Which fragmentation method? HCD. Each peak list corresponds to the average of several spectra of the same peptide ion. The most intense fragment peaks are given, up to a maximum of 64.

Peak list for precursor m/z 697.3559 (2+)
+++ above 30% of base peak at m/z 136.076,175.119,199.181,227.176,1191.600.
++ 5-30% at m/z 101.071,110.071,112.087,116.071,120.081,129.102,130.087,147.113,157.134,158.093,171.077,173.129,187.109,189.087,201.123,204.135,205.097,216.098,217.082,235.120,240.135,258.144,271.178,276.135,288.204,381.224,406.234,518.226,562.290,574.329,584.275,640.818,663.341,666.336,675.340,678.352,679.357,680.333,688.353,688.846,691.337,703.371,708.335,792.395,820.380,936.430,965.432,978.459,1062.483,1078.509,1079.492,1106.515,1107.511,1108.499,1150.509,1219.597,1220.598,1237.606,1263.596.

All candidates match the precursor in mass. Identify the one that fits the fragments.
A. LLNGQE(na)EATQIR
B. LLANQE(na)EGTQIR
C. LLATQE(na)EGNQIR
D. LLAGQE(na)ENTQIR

B, which is LLANQE(na)EGTQIR.

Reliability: firm
Explained peaks:
175.119,y_1
288.204,y_2
574.329,y_5
703.371,y_6
584.275,y_10²⁺
640.818,y_11²⁺
227.176,b_2
691.337,b_6
820.380,b_7
978.459,b_9
1106.515,b_10
1219.597,b_11
158.093,y_1-NH3
271.178,y_2-NH3
965.432,y_8-NH3
1078.509,y_9-H2O
1079.492,y_9-NH3
1150.509,y_10-NH3
1263.596,y_11-NH3
199.181,a_2
663.341,a_6
792.395,a_7
1191.600,a_11
688.353,precursor-H2O²⁺
688.846,precursor-NH3²⁺
101.071,imm. Q
112.087,imm. R-NH3